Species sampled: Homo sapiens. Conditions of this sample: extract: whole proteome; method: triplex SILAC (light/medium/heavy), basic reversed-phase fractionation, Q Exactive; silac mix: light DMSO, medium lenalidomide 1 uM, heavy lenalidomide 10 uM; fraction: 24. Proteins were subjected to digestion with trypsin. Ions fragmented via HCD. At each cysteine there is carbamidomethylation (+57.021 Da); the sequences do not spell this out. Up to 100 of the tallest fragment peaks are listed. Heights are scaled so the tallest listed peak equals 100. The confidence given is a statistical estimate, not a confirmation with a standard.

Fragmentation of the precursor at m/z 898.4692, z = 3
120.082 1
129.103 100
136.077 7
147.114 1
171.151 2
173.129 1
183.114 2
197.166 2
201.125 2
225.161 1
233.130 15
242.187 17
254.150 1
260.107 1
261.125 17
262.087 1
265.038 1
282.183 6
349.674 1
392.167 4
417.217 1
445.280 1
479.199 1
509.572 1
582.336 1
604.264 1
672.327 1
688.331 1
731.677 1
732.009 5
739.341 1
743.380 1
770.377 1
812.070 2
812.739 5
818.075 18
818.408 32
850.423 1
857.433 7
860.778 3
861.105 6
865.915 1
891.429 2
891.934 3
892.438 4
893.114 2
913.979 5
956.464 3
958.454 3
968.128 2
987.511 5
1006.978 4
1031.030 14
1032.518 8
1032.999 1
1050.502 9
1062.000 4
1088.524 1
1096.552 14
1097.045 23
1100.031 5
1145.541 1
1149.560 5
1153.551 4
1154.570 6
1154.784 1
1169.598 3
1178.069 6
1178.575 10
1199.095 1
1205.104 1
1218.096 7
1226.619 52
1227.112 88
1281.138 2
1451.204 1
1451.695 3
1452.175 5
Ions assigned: 120.082 -> immonium F, 129.103 -> y1-H2O, 136.077 -> immonium Y, 147.114 -> y1, 225.161 -> b2-NH3, 242.187 -> b2, 392.167 -> internal PYM, 445.280 -> y4, 479.199 -> internal PYMS, 582.336 -> y5, 818.075 -> y21+++, 818.408 -> y21+++ iso1, 850.423 -> b7-NH3, 857.433 -> y15++, 860.778 -> y22+++, 861.105 -> y22+++ iso1, 913.979 -> y16++, 987.511 -> y17++, 1031.030 -> y18++, 1096.552 -> y19++, 1097.045 -> y19++ iso1, 1178.069 -> y20++, 1178.575 -> y20++ iso1, 1218.096 -> y21-NH3++, 1226.619 -> y21++, 1227.112 -> y21++ iso1
Ranking:
* LKPYMSFLTQCRPLSASMHNAIK [highly likely, 90%]
Mods: only the fixed ones
Precursor error: +7.6 ppm
Explained intensity: 73%
Cleavages seen: 11 of 22
Protein match: Translation initiation factor eIF2B subunit delta (EIF2B4, Q9UI10)
Residues: 256-278
Protein's organism: Homo sapiens
Measured neutral mass: 2692.386 Da